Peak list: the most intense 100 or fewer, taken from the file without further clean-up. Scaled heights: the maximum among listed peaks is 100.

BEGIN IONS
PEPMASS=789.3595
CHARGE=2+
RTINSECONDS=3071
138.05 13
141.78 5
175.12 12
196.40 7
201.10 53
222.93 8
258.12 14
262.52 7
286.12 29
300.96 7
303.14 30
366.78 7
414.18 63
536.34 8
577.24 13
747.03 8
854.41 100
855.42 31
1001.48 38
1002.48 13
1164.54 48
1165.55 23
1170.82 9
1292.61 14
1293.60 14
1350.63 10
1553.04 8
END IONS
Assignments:
y1	175.12
y7	854.41
y8	1001.48
y9	1164.54
y10	1292.61
b2	286.12
b3	414.18
b4	577.24
a1	201.10
a2	258.12
y7 iso1	855.42
y8 iso1	1002.48
y9 iso1	1165.55
Peptide call: (ac)-WGQYFPNFGTYR (prob. 40%) / none of these (prob. 60%)
Neutral mass: 1576.704 Da

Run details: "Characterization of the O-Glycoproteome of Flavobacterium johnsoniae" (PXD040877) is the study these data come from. Taxon: Flavobacterium johnsoniae UW101. Conditions of this sample: strain: UW101; extract: SDS-PAGE gel bands, trypsin digest. The enzyme used for digestion was trypsin. The experiment used Orbitrap Fusion Lumos as its mass spectrometer.